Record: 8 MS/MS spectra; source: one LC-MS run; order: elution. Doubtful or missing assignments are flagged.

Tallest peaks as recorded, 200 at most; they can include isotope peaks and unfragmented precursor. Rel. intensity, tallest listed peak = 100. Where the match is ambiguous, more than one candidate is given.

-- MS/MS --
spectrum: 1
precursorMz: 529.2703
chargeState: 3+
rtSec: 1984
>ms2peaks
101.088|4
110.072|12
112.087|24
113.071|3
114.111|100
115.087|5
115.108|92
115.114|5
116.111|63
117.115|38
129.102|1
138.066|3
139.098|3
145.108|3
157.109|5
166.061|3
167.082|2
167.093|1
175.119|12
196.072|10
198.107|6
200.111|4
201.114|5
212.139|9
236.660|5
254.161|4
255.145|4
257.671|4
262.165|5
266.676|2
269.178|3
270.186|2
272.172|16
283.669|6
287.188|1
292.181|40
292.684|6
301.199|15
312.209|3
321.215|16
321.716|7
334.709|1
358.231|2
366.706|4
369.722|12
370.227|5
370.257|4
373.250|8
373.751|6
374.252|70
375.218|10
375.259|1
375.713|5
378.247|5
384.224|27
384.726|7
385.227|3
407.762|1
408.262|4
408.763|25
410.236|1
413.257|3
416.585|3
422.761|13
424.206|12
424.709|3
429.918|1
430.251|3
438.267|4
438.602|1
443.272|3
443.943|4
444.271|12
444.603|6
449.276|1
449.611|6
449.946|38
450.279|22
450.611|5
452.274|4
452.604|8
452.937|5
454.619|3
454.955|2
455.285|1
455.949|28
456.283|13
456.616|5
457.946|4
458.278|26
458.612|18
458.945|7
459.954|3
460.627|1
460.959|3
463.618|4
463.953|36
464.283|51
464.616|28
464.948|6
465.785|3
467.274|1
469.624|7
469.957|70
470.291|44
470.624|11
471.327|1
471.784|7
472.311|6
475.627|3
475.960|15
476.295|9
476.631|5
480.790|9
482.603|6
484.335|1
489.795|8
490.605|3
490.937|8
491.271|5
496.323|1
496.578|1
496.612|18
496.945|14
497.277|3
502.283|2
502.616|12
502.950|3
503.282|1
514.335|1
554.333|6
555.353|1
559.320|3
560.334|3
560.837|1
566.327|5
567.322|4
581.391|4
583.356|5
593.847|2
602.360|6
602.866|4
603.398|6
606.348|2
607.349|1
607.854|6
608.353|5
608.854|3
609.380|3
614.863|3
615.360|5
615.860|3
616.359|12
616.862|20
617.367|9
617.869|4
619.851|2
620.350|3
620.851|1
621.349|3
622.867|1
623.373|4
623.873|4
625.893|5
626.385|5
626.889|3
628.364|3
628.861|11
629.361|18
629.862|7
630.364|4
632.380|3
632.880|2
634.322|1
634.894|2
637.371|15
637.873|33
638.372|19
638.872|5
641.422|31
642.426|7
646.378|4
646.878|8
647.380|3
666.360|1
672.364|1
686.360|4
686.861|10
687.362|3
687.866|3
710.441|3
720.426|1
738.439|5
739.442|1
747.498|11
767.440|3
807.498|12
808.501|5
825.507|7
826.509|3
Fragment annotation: 175.12 [y1 +R], 272.17 [y2 +P], 641.42 [y4 +PK[iTRAQ4plex]], 321.22 [y4^2], 358.23 [b2 +[iTRAQ4plex]-RG], 514.34 [b3 +R], 257.67 [b3^2], 157.11 [y1-18], 254.16 [y2-18], 255.15 [y2-17], 710.44 [y5-98], 807.50 [y6-98], 496.32 [b3-18], 583.36 [b4-98], 292.18 [b4-98^2], 424.21 [b6-98^2], 496.61 [precursor-98^3], 112.09 [imm(R-17)], 145.11 [cleaved tag], 114.11 [reporter], 115.11 [reporter], 115.11 [reporter], 116.11 [reporter], 117.12 [reporter], 292.68 [b4-98^2 13C], 321.72 [y4^2 13C], 424.71 [b6-98^2 13C], 496.95 [precursor-98^3 13C], 497.28 [precursor-98^3 13C2], 642.43 [y4 13C], 808.50 [y6-98 13C]
ID: [iTRAQ4plex]-RGRS[Phospho]PS[Phospho]PK[iTRAQ4plex]PR
Confidence: 99%
Lower-ranked matches: n/a
Molecular formula: C55[13C]6H110N22[15N]2O21P2; Monoisotopic mass: 1584.7895 Da; Precursor mass error: -0.2 ppm

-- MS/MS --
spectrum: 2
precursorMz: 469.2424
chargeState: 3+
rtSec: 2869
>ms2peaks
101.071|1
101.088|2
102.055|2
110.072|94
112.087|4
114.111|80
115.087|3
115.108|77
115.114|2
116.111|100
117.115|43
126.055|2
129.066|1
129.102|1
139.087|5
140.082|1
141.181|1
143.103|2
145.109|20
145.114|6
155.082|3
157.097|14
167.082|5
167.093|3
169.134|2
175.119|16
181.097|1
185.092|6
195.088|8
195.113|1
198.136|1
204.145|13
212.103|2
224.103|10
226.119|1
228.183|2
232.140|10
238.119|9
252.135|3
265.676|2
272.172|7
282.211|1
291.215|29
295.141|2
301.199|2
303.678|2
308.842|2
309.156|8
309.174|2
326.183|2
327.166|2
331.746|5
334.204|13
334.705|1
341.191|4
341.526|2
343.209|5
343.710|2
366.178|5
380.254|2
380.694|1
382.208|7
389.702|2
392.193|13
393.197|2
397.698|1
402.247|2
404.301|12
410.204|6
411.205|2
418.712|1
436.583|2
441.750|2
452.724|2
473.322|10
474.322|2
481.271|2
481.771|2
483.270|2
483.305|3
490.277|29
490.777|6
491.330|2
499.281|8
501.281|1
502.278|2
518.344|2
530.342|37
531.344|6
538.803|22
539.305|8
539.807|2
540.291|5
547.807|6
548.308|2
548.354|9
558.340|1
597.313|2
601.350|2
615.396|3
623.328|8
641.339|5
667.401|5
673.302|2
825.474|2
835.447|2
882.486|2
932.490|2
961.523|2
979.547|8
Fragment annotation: 291.22 [y1 +K[iTRAQ4plex]], 404.30 [y2 +L], 232.14 [b1 +[iTRAQ4plex]-S], 483.27 [b4 +PPG], 540.29 [b5 +G], 641.34 [b6 +T], 389.70 [b7^2 +H], 473.32 [y3-98], 530.34 [y4-98], 265.68 [y4-98^2], 667.40 [y5-98], 334.20 [y5-98^2], 825.47 [y7-98], 882.49 [y8-98], 441.75 [y8-98^2], 979.55 [y9-98], 490.28 [y9-98^2], 538.80 [y10-98^2], 623.33 [b6-18], 380.69 [b7-18^2], 452.72 [b9-98^2], 204.15 [a1], 301.20 [a2], 436.58 [precursor-98^3], 155.08 [internal PG], 167.09 [internal HG-28], 195.09 [internal HG], 195.11 [internal PP], 212.10 [internal PGG], 252.14 [internal PPG], 309.16 [internal PPGG], 410.20 [internal PPGGT], 110.07 [imm(H)], 145.11 [cleaved tag], 114.11 [reporter], 115.11 [reporter], 115.11 [reporter], 116.11 [reporter], 117.12 [reporter], 334.71 [y5-98^2 13C], 411.21 [internal PPGGT 13C], 474.32 [y3-98 13C], 490.78 [y9-98^2 13C], 531.34 [y4-98 13C], 539.31 [y10-98^2 13C], 539.81 [y10-98^2 13C2]
ID: [iTRAQ4plex]-SPPGGTHGS[Phospho]LK[iTRAQ4plex]
Confidence: 99%
Lower-ranked matches: n/a
Molecular formula: C52[13C]6H97N16[15N]2O20P; Monoisotopic mass: 1404.7006 Da; Precursor mass error: +3.4 ppm

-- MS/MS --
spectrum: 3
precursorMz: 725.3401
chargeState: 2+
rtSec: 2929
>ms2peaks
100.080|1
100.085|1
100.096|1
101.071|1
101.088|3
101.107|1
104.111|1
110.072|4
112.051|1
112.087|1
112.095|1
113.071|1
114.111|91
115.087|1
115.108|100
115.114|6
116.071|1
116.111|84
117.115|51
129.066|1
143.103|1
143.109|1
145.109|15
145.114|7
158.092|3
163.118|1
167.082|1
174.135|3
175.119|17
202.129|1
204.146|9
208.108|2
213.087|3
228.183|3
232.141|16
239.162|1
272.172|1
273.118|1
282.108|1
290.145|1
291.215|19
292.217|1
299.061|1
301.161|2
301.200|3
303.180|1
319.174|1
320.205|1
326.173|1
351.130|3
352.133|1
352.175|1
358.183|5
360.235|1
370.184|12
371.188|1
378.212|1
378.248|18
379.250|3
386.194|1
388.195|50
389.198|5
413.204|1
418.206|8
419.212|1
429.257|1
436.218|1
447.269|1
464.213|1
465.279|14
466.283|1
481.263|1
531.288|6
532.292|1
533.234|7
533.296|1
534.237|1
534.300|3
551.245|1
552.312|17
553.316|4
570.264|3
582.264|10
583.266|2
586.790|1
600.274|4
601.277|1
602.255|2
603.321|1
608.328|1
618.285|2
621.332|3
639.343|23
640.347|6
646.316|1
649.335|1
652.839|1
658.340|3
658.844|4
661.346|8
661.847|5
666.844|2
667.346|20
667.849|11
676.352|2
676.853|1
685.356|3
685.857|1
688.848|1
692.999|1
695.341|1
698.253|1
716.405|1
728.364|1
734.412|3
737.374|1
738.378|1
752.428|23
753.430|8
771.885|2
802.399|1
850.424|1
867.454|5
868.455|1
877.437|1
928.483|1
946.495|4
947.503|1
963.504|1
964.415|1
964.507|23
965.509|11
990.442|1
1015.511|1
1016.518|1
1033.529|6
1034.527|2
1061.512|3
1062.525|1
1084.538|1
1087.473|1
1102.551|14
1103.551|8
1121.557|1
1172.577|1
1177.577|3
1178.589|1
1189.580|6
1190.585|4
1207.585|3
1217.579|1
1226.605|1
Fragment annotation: 291.22 [y1 +K[iTRAQ4plex]], 378.25 [y2 +S], 465.28 [y3 +S], 552.31 [y4 +S], 639.34 [y5 +S], 752.43 [y6 +L], 867.45 [y7 +D], 964.51 [y8 +P], 232.14 [b1 +[iTRAQ4plex]-S], 319.17 [b2 +S], 698.25 [b5 +S[Phospho]PD], 360.24 [y2-18], 447.27 [y3-18], 534.30 [y4-18], 621.33 [y5-18], 734.41 [y6-18], 850.42 [y7-17], 946.50 [y8-18], 1033.53 [y9-98], 301.16 [b2-18], 388.20 [b3-98], 600.27 [b5-98], 204.15 [a1], 676.35 [precursor-98^2], 213.09 [internal PD], 326.17 [internal PDL], 413.20 [internal PDLS], 145.11 [cleaved tag], 114.11 [reporter], 115.11 [reporter], 115.11 [reporter], 116.11 [reporter], 117.12 [reporter], 292.22 [y1 13C], 379.25 [y2 13C], 389.20 [b3-98 13C], 466.28 [y3 13C], 553.32 [y4 13C], 601.28 [b5-98 13C], 640.35 [y5 13C], 676.85 [precursor-98^2 13C], 753.43 [y6 13C], 868.46 [y7 13C], 947.50 [y8-18 13C], 965.51 [y8 13C], 1034.53 [y9-98 13C]
ID: [iTRAQ4plex]-SSS[Phospho]PDLSSSSK[iTRAQ4plex]
Confidence: 99%
Lower-ranked matches: n/a
Molecular formula: C50[13C]6H97N14[15N]2O26P; Monoisotopic mass: 1448.6640 Da; Precursor mass error: +1.2 ppm

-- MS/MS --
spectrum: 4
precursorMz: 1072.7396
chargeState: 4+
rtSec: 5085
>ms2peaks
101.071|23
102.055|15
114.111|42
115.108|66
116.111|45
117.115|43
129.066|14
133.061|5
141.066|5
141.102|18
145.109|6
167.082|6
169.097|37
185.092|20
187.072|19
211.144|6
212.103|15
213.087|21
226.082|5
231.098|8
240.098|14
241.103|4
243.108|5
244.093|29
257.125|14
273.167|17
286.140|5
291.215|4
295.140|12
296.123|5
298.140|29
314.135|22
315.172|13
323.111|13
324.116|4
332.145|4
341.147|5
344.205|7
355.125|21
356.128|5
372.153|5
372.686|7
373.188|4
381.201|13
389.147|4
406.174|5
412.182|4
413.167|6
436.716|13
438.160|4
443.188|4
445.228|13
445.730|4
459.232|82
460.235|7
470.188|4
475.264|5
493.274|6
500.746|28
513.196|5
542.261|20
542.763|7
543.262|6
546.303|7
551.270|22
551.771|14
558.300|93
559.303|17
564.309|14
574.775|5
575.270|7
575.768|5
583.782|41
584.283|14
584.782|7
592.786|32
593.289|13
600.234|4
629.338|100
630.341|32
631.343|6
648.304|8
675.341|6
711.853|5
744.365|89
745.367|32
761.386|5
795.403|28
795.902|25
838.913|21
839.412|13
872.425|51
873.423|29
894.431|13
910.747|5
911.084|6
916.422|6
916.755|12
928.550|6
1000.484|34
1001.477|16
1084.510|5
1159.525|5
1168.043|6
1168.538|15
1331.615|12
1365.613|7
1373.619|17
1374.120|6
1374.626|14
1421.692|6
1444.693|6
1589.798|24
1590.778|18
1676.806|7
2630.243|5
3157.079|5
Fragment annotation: 493.27 [y3 +K[iTRAQ4plex]SD], 564.31 [y4 +A], 273.17 [b1 +[iTRAQ4plex]-Q], 344.21 [b2 +A], 459.23 [b3 +D], 558.30 [b4 +V], 629.34 [b5 +A], 744.37 [b6 +D], 872.43 [b7 +Q], 1000.48 [b8 +Q], 1331.62 [b11 +TTE], 1444.69 [b12 +L], 475.26 [y3-18], 546.30 [y4-18], 675.34 [y5-18], 1421.69 [y10-98], 1589.80 [y12-98], 795.40 [y12-98^2], 1676.81 [y13-98], 838.91 [y13-98^2], 1168.04 [y19-98^2], 1373.62 [y23-98^2], 1084.51 [b9-17], 141.10 [internal PA-28], 167.08 [internal SP-18], 169.10 [internal PA], 185.09 [internal SP], 187.07 [internal AD], 211.14 [internal LP], 213.09 [internal TE-18], 231.10 [internal TE], 243.11 [internal NQ], 244.09 [internal DQ], 257.13 [internal QQ], 286.14 [internal ADV], 298.14 [internal PAE], 314.14 [internal TTE-18], 332.15 [internal TTE], 372.15 [internal DQQ], 412.18 [internal PAEN], 443.19 [internal ADQQ], 445.23 [internal TTEL], 101.07 [imm(Q)], 102.06 [imm(E)], 145.11 [cleaved tag], 114.11 [reporter], 115.11 [reporter], 116.11 [reporter], 117.12 [reporter], 460.24 [b3 13C], 559.30 [b4 13C], 630.34 [b5 13C], 631.34 [b5 13C2], 745.37 [b6 13C], 795.90 [y12-98^2 13C], 839.41 [y13-98^2 13C], 873.42 [b7 13C], 1168.54 [y19-98^2 13C], 1374.12 [y23-98^2 13C], 1374.63 [y23-98^2 13C2]
ID: [iTRAQ4plex]-QADVADQQTTELPAENGETENQSPAS[Phospho]EEEK[iTRAQ4plex]EAK[iTRAQ4plex]SD
Confidence: 65%
Lower-ranked matches: [iTRAQ4plex]-QADVADQQTTELPAENGETENQSPASEEEK[iTRAQ4plex]EAK[iTRAQ4plex]S[Phospho]D - 20%
Too few site-determining ions to place the modification firmly.

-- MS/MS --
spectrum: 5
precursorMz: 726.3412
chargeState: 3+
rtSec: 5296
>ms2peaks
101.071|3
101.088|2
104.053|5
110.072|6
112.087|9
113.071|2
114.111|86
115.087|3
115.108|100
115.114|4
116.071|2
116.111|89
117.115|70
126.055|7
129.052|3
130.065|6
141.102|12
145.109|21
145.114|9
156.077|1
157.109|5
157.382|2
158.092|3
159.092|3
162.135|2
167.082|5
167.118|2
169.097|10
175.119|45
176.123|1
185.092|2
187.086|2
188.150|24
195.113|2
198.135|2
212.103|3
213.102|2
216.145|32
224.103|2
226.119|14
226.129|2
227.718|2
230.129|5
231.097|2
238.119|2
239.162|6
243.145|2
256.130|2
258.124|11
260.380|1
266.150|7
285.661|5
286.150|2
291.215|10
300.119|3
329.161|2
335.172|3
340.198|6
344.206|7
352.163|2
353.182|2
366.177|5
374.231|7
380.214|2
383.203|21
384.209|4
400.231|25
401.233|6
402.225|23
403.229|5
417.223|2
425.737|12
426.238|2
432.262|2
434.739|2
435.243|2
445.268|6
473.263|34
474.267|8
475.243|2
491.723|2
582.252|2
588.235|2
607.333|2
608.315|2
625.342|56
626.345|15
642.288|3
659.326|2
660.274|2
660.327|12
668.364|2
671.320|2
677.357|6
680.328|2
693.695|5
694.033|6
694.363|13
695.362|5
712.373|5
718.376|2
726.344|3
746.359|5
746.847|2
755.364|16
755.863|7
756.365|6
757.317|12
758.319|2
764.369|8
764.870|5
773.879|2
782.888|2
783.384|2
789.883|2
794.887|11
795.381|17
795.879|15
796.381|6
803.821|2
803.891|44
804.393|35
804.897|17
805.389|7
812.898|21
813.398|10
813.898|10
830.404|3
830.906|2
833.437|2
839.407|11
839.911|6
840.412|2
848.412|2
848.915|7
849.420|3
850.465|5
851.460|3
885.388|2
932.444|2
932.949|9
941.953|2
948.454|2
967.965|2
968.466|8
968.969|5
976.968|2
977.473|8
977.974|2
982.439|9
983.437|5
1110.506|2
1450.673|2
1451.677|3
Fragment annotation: 175.12 [y1 +R], 400.23 [y3 +PQ], 625.34 [y5 +PQ], 216.15 [b1 +[iTRAQ4plex]-A], 402.23 [b2 +W], 473.26 [b3 +A], 157.11 [y1-18], 158.09 [y1-17], 286.15 [y2-17], 383.20 [y3-17], 608.32 [y5-17], 694.36 [y6-98], 850.47 [y7-98], 425.74 [y7-98^2], 671.32 [y12-98^2], 755.36 [y14-98^2], 803.89 [y15-98^2], 839.41 [y16-98^2], 932.44 [y17-98^2], 188.15 [a1], 374.23 [a2], 445.27 [a3], 726.34 [precursor^3], 141.10 [internal AP-28], 167.12 [internal PP-28], 169.10 [internal AP], 195.11 [internal PP], 226.12 [internal PQ], 230.13 [internal WA-28], 238.12 [internal PAS-18], 256.13 [internal PAS], 258.12 [internal WA], 266.15 [internal APP], 353.18 [internal PPAS], 101.07 [imm(Q)], 104.05 [imm(M)], 112.09 [imm(R-17)], 159.09 [imm(W)], 145.11 [cleaved tag], 114.11 [reporter], 115.11 [reporter], 115.11 [reporter], 116.11 [reporter], 117.12 [reporter], 176.12 [y1 13C], 384.21 [y3-17 13C], 401.23 [y3 13C], 403.23 [b2 13C], 426.24 [y7-98^2 13C], 474.27 [b3 13C], 626.35 [y5 13C], 695.36 [y6-98 13C], 755.86 [y14-98^2 13C], 756.37 [y14-98^2 13C2], 804.39 [y15-98^2 13C], 804.90 [y15-98^2 13C2], 839.91 [y16-98^2 13C], 840.41 [y16-98^2 13C2], 851.46 [y7-98 13C]
ID: [iTRAQ4plex]-AWAPPASSMADRS[Phospho]PQPQR
Confidence: 98%
Lower-ranked matches: n/a
Molecular formula: C87[13C]3H142N28[15N]O30PS; Monoisotopic mass: 2176.0007 Da; Precursor mass error: +0.5 ppm

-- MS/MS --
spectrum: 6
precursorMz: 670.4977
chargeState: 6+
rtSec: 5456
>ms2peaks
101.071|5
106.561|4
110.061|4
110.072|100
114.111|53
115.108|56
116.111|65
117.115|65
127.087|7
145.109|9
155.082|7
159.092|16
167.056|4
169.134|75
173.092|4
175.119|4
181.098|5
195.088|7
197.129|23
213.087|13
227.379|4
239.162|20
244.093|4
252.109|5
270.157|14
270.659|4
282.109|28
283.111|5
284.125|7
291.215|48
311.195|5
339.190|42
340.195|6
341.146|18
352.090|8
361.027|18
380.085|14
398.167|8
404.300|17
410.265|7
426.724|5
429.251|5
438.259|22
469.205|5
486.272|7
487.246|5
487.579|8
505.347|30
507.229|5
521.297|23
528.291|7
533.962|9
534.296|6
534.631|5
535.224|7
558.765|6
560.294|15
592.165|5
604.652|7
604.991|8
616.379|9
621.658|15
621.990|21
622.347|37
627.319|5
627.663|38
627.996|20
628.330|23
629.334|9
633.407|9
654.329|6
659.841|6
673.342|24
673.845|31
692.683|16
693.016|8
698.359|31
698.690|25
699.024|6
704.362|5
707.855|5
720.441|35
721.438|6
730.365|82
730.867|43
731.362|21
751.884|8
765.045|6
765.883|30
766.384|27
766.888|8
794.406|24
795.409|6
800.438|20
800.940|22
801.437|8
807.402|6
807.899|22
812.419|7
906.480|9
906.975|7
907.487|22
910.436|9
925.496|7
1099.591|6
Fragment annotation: 291.22 [y1 +K[iTRAQ4plex]], 404.30 [y2 +L], 505.35 [y3 +T], 633.41 [y4 +Q], 720.44 [y5 +S], 429.25 [y6^2 +H], 486.27 [y7^2 +N], 800.44 [y12^2], 533.96 [y12^3], 906.48 [y14^2 +PD], 604.65 [y14^3], 704.36 [y17^3 +PDS], 339.19 [b2 +[iTRAQ4plex]-GH], 438.26 [b3 +V], 270.16 [b4^2 +T], 812.42 [b6 +WS], 925.50 [b7 +L], 560.29 [b9^2 +HG], 673.34 [b11^2 +PE], 730.37 [b12^2 +N], 487.25 [b12^3], 765.88 [b13^2 +A], 616.38 [y4-17], 627.32 [y10-17^2], 521.30 [b4-18], 794.41 [b6-18], 907.49 [b7-18], 807.40 [b14-98^2], 311.20 [a2], 410.27 [a3], 127.09 [internal GP-28], 155.08 [internal GP], 169.13 [internal PV-28], 195.09 [internal HG], 197.13 [internal PV], 213.09 [internal PD], 244.09 [internal EN], 252.11 [internal NH], 284.13 [internal GPE], 341.15 [internal PEN], 398.17 [internal GPEN], 629.33 [internal PDGK[iTRAQ4plex]S], 101.07 [imm(Q)], 110.07 [imm(H)], 159.09 [imm(W)], 145.11 [cleaved tag], 114.11 [reporter], 115.11 [reporter], 116.11 [reporter], 117.12 [reporter], 270.66 [b4^2 13C], 340.20 [b2 13C], 487.58 [b12^3 13C], 534.30 [y12^3 13C], 534.63 [y12^3 13C2], 604.99 [y14^3 13C], 673.85 [b11^2 13C], 721.44 [y5 13C], 730.87 [b12^2 13C], 766.38 [b13^2 13C], 766.89 [b13^2 13C2], 795.41 [b6-18 13C], 800.94 [y12^2 13C], 801.44 [y12^2 13C2], 906.98 [y14^2 13C]
ID: [iTRAQ4plex]-GHVTWSLHGPENAT[Phospho]PVPDSPDGK[iTRAQ4plex]SPDNHSQTLK[iTRAQ4plex]
Confidence: 80%
Lower-ranked matches: [iTRAQ4plex]-GHVTWSLHGPENATPVPDS[Phospho]PDGK[iTRAQ4plex]SPDNHSQTLK[iTRAQ4plex] - 20%
Too few site-determining ions to place the modification firmly.

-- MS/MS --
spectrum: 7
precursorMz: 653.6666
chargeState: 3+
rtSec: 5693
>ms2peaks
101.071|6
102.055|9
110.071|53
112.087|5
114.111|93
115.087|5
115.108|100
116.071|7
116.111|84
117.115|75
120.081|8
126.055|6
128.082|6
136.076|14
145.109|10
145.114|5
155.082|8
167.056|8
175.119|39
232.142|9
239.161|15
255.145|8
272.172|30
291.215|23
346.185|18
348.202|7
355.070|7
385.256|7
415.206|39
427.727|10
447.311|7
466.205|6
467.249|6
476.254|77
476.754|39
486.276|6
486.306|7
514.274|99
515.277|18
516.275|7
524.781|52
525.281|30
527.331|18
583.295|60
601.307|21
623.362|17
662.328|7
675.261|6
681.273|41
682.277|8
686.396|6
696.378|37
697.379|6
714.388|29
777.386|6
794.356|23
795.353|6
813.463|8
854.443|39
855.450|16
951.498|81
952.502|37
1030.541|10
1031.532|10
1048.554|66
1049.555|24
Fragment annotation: 175.12 [y1 +R], 272.17 [y2 +P], 385.26 [y3 +L], 486.31 [y4 +T], 623.36 [y5 +H], 854.44 [y8 +GSS], 427.73 [y8^2], 951.50 [y9 +P], 476.25 [y9^2], 1048.55 [y10 +P], 524.78 [y10^2], 232.14 [b1 +[iTRAQ4plex]-S], 346.19 [b2 +N], 255.15 [y2-17], 467.25 [y9-18^2], 1030.54 [y10-18], 1031.53 [y10-17], 415.21 [b3-98], 514.27 [b4-98], 601.31 [b5-98], 681.27 [b5-18], 714.39 [b6-98], 794.36 [b6-18], 813.46 [b7-98], 155.08 [internal PG], 466.21 [internal PGSSH], 110.07 [imm(H)], 112.09 [imm(R-17)], 145.11 [cleaved tag], 114.11 [reporter], 115.11 [reporter], 116.11 [reporter], 117.12 [reporter], 476.75 [y9^2 13C], 515.28 [b4-98 13C], 516.28 [b4-98 13C2], 525.28 [y10^2 13C], 682.28 [b5-18 13C], 795.35 [b6-18 13C], 855.45 [y8 13C], 952.50 [y9 13C], 1049.56 [y10 13C]
ID: [iTRAQ4plex]-SNS[Phospho]VSLVPPGSSHTLPR
Confidence: 99%
Lower-ranked matches: n/a
Molecular formula: C78[13C]3H136N24[15N]O29P; Monoisotopic mass: 1957.9744 Da; Precursor mass error: +1.8 ppm

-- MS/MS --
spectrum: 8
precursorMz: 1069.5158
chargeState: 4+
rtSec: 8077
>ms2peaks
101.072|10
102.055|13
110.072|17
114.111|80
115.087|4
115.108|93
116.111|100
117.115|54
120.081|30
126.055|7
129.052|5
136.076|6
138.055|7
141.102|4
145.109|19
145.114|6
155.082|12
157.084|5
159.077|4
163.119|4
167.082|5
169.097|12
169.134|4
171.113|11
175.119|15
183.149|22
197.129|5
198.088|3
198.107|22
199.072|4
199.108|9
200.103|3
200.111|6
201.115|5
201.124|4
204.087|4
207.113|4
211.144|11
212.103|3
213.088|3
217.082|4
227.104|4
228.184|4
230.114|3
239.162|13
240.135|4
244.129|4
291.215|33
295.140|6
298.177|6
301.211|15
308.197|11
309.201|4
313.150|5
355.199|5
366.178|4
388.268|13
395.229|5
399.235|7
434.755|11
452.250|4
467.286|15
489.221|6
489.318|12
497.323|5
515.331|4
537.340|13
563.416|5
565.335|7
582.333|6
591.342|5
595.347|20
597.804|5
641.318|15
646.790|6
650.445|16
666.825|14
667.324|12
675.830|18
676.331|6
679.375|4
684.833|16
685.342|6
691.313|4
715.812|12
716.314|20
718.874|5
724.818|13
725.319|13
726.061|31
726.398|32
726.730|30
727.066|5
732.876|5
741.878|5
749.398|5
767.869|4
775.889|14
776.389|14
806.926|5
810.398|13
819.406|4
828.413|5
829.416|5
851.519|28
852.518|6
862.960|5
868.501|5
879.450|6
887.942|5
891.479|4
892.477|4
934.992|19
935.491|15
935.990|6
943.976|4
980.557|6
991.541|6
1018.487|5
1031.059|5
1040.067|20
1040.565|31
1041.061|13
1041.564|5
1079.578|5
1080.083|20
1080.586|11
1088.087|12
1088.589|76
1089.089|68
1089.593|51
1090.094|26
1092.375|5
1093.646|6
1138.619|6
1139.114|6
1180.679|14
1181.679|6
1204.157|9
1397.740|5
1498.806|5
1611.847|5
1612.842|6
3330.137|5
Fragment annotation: 291.22 [y1 +K[iTRAQ4plex]], 563.42 [y2 +K[iTRAQ4plex]], 650.45 [y3 +S], 851.52 [y5 +SN], 980.56 [y6 +E], 1093.65 [y7 +L], 1180.68 [y8 +S], 749.40 [y11^2 +TSE], 1611.85 [y12 +N], 862.96 [y13^2 +I], 891.48 [y14^2 +G], 934.99 [y15^2 +S], 991.54 [y16^2 +L], 1040.07 [y17^2 +P], 1088.59 [y18^2 +P], 726.06 [y18^3], 301.21 [b1 +[iTRAQ4plex]-R], 582.33 [y8-17^2], 1031.06 [y17-18^2], 1079.58 [y18-18^2], 1080.08 [y18-17^2], 467.29 [b3-98], 595.35 [b4-98], 298.18 [b4-98^2], 489.22 [b7-98^2], 646.79 [b10-98^2], 308.20 [internal PPL], 355.20 [internal PLSG], 395.23 [internal PPLS], 452.25 [internal PPLSG], 565.34 [internal PPLSGI], 101.07 [imm(Q)], 102.06 [imm(E)], 120.08 [imm(F)], 145.11 [cleaved tag], 114.11 [reporter], 115.11 [reporter], 116.11 [reporter], 117.12 [reporter], 309.20 [internal PPL 13C], 726.40 [y18^3 13C], 726.73 [y18^3 13C2], 727.07 [y18^3 13C3], 852.52 [y5 13C], 935.49 [y15^2 13C], 935.99 [y15^2 13C2], 1040.57 [y17^2 13C], 1041.06 [y17^2 13C2], 1041.56 [y17^2 13C3], 1080.59 [y18-17^2 13C], 1089.09 [y18^2 13C], 1089.59 [y18^2 13C2], 1090.09 [y18^2 13C3], 1181.68 [y8 13C], 1612.84 [y12 13C]
ID: [iTRAQ4plex]-RPS[Phospho]QSS[Phospho]QVSESSLSSFTPPLSGINTSESLESNSK[iTRAQ4plex]K[iTRAQ4plex]
Confidence: 55%
Lower-ranked matches: [iTRAQ4plex]-RPS[Phospho]QS[Phospho]SQVSESSLSSFTPPLSGINTSESLESNSK[iTRAQ4plex]K[iTRAQ4plex] - 35%
Too few site-determining ions to place the modification firmly.

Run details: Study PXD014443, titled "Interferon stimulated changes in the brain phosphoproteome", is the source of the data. Taxon: Mus musculus. Sample conditions: material: primary astrocytes; extract: singly phosphorylated peptides; fraction: 2. The protease used was trypsin. Tandem mass spectra were obtained on Q Exactive.